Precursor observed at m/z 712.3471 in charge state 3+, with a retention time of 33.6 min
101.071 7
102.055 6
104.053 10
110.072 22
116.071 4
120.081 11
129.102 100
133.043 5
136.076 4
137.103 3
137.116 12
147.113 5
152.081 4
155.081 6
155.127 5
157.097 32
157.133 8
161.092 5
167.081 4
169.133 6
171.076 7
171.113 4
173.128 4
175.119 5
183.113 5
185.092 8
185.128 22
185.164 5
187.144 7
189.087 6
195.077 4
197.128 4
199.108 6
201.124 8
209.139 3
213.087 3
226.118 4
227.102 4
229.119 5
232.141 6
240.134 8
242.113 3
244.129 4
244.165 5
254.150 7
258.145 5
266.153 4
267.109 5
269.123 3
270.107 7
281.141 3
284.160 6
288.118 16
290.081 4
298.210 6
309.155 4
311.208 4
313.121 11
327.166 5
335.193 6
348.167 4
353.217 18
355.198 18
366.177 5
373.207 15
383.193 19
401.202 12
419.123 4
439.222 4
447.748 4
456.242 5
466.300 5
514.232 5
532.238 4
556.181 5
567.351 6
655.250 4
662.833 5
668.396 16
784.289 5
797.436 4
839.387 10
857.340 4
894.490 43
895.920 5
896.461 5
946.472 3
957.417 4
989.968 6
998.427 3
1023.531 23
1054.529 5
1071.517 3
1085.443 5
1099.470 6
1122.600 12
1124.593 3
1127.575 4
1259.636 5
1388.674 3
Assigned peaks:
185.128: y1 +R[Label:13C(6)15N(4)]
353.217: y3 +PA
466.300: y4 +L
567.351: y5 +T
668.396: y6 +T
797.436: y7 +E
894.490: y8 +P
447.748: y8++
1023.531: y9 +E
1122.600: y10 +V
839.387: y14++
989.968: y17++ +STL
157.097: b2 +GV
244.129: b3 +S
226.118: b3-H2O
327.166: b4-H2O
129.102: a2
161.092: int. ST-CO
171.076: int. ST-H2O
189.087: int. ST
199.108: int. EP-CO
201.124: int. VE-CO
227.102: int. EP
229.119: int. VE
267.109: int. EH
290.081: int. C[Carbamidomethyl]E
348.167: int. EHV-H2O
366.177: int. EHV
419.123: int. C[Carbamidomethyl]EE
556.181: int. C[Carbamidomethyl]EEH
102.055: imm E
110.072: imm H
133.043: imm C(cam)
First choice: GVSTLC[Carbamidomethyl]EEHVEPETTLPAR[Label:13C(6)15N(4)] (firm)
Modifications: carbamidomethylation on C6 and a heavy SILAC label on R19
Chemical formula: C83[13C]6H145N21[15N]4O33S
Calculated monoisotopic mass: 2134.0240 Da
Backbone bonds with an ion: 12 of 18
Protein: Lysine-rich nucleolar protein 1 (KNOP1, Q1ED39)
Taxon: Homo sapiens
Measured neutral mass: 2134.019 Da
Order taken from the database: G1-V2, T4-L5, C6-H9, P17-A18

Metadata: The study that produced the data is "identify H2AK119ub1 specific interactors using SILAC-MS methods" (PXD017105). The sample analysed here came from Homo sapiens. Sample conditions: strain: HEK293T; material: nuclear extract pull-down; extract: mononucleosome pull-down, in-gel digest; bait: H2AK119ub1 mononucleosome and unmodified H2A mononucleosome mixed. The proteins underwent trypsin digestion. The spectra come from Q Exactive, and fragmentation was by HCD.